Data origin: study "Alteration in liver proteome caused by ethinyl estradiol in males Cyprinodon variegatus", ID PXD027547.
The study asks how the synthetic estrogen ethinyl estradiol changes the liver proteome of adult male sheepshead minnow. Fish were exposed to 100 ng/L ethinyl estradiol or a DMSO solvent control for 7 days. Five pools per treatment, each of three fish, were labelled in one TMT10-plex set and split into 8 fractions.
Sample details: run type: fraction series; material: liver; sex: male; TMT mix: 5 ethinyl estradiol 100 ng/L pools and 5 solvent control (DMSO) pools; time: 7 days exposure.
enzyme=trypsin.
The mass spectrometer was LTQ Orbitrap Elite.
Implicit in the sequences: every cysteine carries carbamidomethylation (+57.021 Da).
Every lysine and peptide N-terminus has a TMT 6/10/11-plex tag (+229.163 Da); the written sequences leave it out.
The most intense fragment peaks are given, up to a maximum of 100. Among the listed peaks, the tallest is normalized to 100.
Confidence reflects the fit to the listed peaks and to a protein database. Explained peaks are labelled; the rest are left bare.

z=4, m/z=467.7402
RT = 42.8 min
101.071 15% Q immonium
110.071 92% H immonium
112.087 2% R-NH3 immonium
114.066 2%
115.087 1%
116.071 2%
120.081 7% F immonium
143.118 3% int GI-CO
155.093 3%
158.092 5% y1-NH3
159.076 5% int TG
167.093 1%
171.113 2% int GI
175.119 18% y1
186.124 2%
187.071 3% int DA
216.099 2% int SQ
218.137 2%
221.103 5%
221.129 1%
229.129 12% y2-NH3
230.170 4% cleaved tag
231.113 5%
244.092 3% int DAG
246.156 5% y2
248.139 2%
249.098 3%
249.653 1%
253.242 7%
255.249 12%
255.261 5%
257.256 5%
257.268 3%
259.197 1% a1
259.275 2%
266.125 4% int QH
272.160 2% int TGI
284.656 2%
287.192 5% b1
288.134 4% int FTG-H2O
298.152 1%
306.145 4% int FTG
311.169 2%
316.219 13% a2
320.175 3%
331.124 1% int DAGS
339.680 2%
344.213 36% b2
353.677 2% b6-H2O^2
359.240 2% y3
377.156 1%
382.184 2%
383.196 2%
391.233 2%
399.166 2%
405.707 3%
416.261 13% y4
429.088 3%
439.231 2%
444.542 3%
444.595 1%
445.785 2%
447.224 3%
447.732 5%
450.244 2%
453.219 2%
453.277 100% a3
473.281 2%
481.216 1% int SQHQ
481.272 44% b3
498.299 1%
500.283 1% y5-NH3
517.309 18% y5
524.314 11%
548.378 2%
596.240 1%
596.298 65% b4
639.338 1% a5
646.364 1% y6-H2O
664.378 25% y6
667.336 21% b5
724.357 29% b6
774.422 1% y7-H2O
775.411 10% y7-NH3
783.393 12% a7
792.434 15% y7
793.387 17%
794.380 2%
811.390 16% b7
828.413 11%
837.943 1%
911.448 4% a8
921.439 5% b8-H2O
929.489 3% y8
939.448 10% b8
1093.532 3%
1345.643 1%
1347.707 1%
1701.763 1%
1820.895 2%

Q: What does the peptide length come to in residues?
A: Its length is 16 residues.

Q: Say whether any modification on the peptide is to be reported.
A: Negative.

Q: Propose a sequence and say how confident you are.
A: GGHDAGSQHQFTGIAR
Confidence: 0.99